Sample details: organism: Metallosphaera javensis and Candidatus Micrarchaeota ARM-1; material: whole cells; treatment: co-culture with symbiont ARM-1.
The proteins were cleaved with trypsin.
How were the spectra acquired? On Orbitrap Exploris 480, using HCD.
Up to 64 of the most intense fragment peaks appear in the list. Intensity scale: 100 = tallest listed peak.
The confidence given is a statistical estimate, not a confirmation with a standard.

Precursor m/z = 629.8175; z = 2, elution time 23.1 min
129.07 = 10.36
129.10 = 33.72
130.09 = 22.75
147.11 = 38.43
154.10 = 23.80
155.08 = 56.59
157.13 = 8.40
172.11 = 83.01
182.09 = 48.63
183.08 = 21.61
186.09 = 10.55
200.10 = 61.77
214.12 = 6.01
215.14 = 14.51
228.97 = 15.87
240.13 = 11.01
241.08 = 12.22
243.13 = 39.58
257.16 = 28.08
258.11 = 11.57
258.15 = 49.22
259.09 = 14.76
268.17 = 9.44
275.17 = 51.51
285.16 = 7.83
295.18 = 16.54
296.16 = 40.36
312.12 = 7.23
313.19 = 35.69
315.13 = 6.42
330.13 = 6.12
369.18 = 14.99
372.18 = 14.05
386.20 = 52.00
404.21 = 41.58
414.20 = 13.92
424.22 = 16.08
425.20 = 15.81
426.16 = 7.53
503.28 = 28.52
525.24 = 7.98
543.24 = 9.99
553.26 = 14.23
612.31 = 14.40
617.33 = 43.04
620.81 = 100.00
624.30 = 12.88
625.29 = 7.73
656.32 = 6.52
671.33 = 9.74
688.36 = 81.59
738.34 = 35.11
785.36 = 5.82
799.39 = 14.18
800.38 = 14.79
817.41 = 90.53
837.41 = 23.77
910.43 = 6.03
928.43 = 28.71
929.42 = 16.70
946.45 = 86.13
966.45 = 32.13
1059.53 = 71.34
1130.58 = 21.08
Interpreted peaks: precursor-H2O(2+) at 620.81, y7 at 817.41, y8 at 946.45, a2 at 172.11, y6 at 688.36, y9 at 1059.53, b2 at 200.10, y3-H2O at 386.20, y2 at 275.17, y2-NH3 at 258.15, b2-H2O at 182.09, y5 at 617.33, y3 at 404.21, b3-NH3 at 296.16, internal LE at 243.13, y1 at 147.11, b3 at 313.19, b7-H2O at 738.34, y1-H2O at 129.10, b9-H2O at 966.45, y8-H2O at 928.43, y4 at 503.28, y2-H2O at 257.16, b8-H2O at 837.41, y1-NH3 at 130.09, b2-NH3 at 183.08, y8-NH3 at 929.42, b3-H2O at 295.18, b4-H2O at 424.22, b4-NH3 at 425.20, y7-NH3 at 800.38, internal EE at 259.09, internal LE-CO at 215.14, b5-H2O at 553.26, y7-H2O at 799.39, internal LEE at 372.18, internal EANV at 414.20, b6-H2O at 624.30, internal EE-H2O at 241.08, internal EQ at 258.11, internal AN at 186.09, internal ANV at 285.16, internal EEA-H2O at 312.12, internal EAN at 315.13, internal EEA at 330.13, internal NV at 214.12
Candidate peptides:
- QALEEANVEQK - very strong, 99%
Modified residues: none
Elemental formula: C52H87N15O21
Mass error: +0.3 ppm
Matched intensity: 86%
Backbone bonds with an ion: 9 of 10
Neutral mass: 1257.620 Da